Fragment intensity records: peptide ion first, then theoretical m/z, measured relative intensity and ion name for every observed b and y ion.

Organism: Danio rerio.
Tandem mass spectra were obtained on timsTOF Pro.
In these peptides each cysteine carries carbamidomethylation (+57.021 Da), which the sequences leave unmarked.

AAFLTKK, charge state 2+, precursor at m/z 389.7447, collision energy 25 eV
-----
275.2078 [24] (y2)
290.1499 [9] (b3)
376.2554 [100] (y3)
403.2340 [7] (b4)
489.3395 [63] (y4)
504.2816 [6] (b5)
636.4079 [56] (y5)
707.4451 [18] (y6)
-----

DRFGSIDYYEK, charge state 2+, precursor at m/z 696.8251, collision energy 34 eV
-----
272.1353 [12] (b2)
276.1554 [24] (y2)
419.2037 [11] (b3)
439.2187 [32] (y3)
476.2252 [16] (b4)
563.2573 [14] (b5)
602.2820 [36] (y4)
676.3413 [11] (b6)
717.3090 [16] (y5)
791.3682 [100] (b7)
917.4251 [9] (y7)
954.4316 [21] (b8)
974.4465 [18] (y8)
1117.4949 [17] (b9)
1246.5375 [6] (b10)
-----

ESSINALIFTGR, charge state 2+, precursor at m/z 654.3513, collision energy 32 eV
-----
304.1139 [21] (b3)
333.1881 [35] (y3)
417.1980 [5] (b4)
480.2565 [85] (y4)
531.2409 [16] (b5)
593.3406 [100] (y5)
602.2780 [11] (b6)
706.4246 [79] (y6)
715.3621 [23] (b7)
777.4617 [64] (y7)
828.4462 [17] (b8)
891.5047 [73] (y8)
975.5146 [27] (b9)
1004.5887 [15] (y9)
1076.5623 [5] (b10)
1091.6207 [5] (y10)
1133.5837 [5] (b11)
-----

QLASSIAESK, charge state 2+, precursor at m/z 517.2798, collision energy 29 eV
-----
363.1874 [19] (y3)
434.2245 [100] (y4)
547.3086 [26] (y5)
634.3406 [42] (y6)
721.3727 [62] (y7)
792.4098 [54] (y8)
905.4938 [10] (y9)
-----

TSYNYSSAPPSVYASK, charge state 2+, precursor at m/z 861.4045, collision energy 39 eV
-----
234.1448 [64] (y2)
305.1819 [95] (y3)
352.1503 [59] (b3)
466.1932 [36] (b4)
468.2453 [54] (y4)
567.3137 [100] (y5)
629.2566 [17] (b5)
654.3457 [51] (y6)
716.2886 [44] (b6)
751.3985 [69] (y7)
803.3206 [76] (b7)
848.4512 [58] (y8)
874.3577 [17] (b8)
919.4883 [37] (y9)
1006.5204 [53] (y10)
1093.5524 [44] (y11)
1155.4952 [95] (b11)
1256.6157 [15] (y12)
1370.6587 [17] (y13)
-----

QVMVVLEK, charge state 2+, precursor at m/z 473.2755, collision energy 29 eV
-----
228.1343 [16] (b2)
276.1554 [58] (y2)
359.1747 [19] (b3)
389.2395 [53] (y3)
458.2432 [13] (b4)
488.3079 [100] (y4)
587.3763 [55] (y5)
718.4167 [67] (y6)
799.4382 [23] (b7)
817.4852 [16] (y7)
-----

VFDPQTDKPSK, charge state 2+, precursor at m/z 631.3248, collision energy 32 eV
-----
234.1448 [24] (y2)
247.1441 [34] (b2)
331.1976 [63] (y3)
362.1711 [100] (b3)
459.2238 [12] (b4)
459.2926 [67] (y4)
574.3195 [38] (y5)
587.2824 [10] (b5)
675.3672 [48] (y6)
688.3301 [10] (b6)
803.3570 [11] (b7)
803.4258 [14] (y7)
900.4785 [91] (y8)
931.4520 [31] (b8)
1015.5055 [18] (y9)
1115.5367 [12] (b10)
1162.5739 [10] (y10)
-----

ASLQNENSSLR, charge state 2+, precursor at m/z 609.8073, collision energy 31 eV
-----
375.2350 [34] (y3)
400.2191 [76] (b4)
462.2671 [30] (y4)
514.2620 [39] (b5)
576.3100 [100] (y5)
705.3526 [73] (y6)
757.3475 [52] (b7)
819.3955 [75] (y7)
844.3795 [37] (b8)
931.4116 [33] (b9)
947.4541 [81] (y8)
-----

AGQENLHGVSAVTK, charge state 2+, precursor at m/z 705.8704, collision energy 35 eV
-----
248.1605 [100] (y2)
257.1244 [14] (b3)
347.2289 [23] (y3)
386.1670 [31] (b4)
418.2660 [9] (y4)
500.2100 [20] (b5)
505.2980 [97] (y5)
604.3665 [6] (y6)
613.2940 [19] (b6)
661.3879 [34] (y7)
750.3529 [44] (b7)
798.4468 [43] (y8)
807.3744 [26] (b8)
906.4428 [20] (b9)
911.5309 [14] (y9)
993.4749 [53] (b10)
1025.5739 [39] (y10)
1064.5120 [16] (b11)
1154.6165 [25] (y11)
1163.5803 [16] (b12)
1264.6281 [6] (b13)
1282.6750 [8] (y12)
-----

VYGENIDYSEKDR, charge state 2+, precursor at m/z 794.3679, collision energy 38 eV
-----
263.1390 [29] (b2)
290.1459 [26] (y2)
320.1605 [34] (b3)
418.2408 [24] (y3)
449.2031 [46] (b4)
547.2834 [40] (y4)
563.2460 [38] (b5)
634.3155 [65] (y5)
676.3301 [26] (b6)
791.3570 [14] (b7)
797.3788 [77] (y6)
912.4058 [100] (y7)
954.4203 [14] (b8)
1025.4899 [63] (y8)
1139.5327 [16] (y9)
1268.5753 [22] (y10)
1325.5968 [15] (y11)
-----

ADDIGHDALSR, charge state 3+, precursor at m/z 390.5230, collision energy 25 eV
-----
187.0713 [4] (b2)
262.1510 [12] (y2)
302.0983 [22] (b3)
349.6826 [42] (y6(2+))
375.2350 [20] (y3)
378.1934 [23] (y7(2+))
434.7354 [37] (y8(2+))
446.2722 [33] (y4)
492.2489 [11] (y9(2+))
549.7623 [15] (y10(2+))
561.2991 [100] (y5)
609.2627 [3] (b6)
698.3580 [28] (y6)
724.2897 [3] (b7)
755.3795 [52] (y7)
868.4636 [8] (y8)
-----

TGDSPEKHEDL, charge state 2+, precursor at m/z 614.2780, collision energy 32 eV
-----
247.1288 [17] (y2)
274.1034 [100] (b3)
361.1354 [100] (b4)
376.1714 [81] (y3)
458.1881 [42] (b5)
513.2303 [64] (y4)
587.2308 [19] (b6)
641.3253 [83] (y5)
715.3257 [23] (b7)
770.3679 [83] (y6)
852.3846 [17] (b8)
867.4207 [92] (y7)
954.4527 [49] (y8)
-----

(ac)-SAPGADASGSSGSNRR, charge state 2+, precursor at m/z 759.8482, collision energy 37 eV
-----
426.1983 [52] (b5)
541.2253 [40] (b6)
676.3485 [12] (y6)
763.3806 [57] (y7)
820.4020 [25] (y8)
907.4340 [32] (y9)
978.4711 [51] (y10)
1093.4980 [100] (y11)
1164.5352 [40] (y12)
-----

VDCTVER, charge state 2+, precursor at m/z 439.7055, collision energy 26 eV
-----
215.1026 [14] (b2)
304.1616 [43] (y2)
375.1333 [22] (b3)
403.2299 [19] (y3)
504.2776 [43] (y4)
575.2494 [24] (b5)
664.3083 [31] (y5)
779.3352 [100] (y6)
-----